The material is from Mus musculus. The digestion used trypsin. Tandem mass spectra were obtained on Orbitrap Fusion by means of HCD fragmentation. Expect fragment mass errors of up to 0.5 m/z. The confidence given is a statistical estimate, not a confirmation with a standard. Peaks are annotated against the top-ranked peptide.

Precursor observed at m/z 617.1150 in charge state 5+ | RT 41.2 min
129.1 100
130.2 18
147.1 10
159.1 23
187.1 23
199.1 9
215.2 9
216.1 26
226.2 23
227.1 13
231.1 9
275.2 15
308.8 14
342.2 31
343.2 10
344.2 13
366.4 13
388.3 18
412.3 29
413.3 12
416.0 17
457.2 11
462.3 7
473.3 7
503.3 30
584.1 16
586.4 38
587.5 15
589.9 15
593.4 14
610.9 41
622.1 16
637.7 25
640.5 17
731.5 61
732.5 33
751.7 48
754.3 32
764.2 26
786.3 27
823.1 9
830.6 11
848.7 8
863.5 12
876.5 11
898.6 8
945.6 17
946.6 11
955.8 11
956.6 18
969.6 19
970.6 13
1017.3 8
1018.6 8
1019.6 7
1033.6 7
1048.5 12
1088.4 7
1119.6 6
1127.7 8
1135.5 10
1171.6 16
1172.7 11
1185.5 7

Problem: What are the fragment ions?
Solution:
y1	147.1
y2	275.2
y3	388.3
y4	503.3
y5++	308.8
y6	731.5
y6++	366.4
y7	830.6
y7++	416.0
y8	945.6
y8++	473.3
y10	1171.6
y10++	586.4
y11++	622.1
y18++	1017.3
y21+++	786.3
b2	187.1
b4	412.3
b11++	640.5
b20+++	751.7
y1-H2O	129.1
W immonium	159.1
y6 isotope	732.5
y8 isotope	946.6
y10 isotope	1172.7

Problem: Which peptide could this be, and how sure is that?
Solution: VSKPKWPPEDDVCKTEAPEDVDLDLKK [0.99]

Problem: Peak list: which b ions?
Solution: b2, b4, b11 and b20.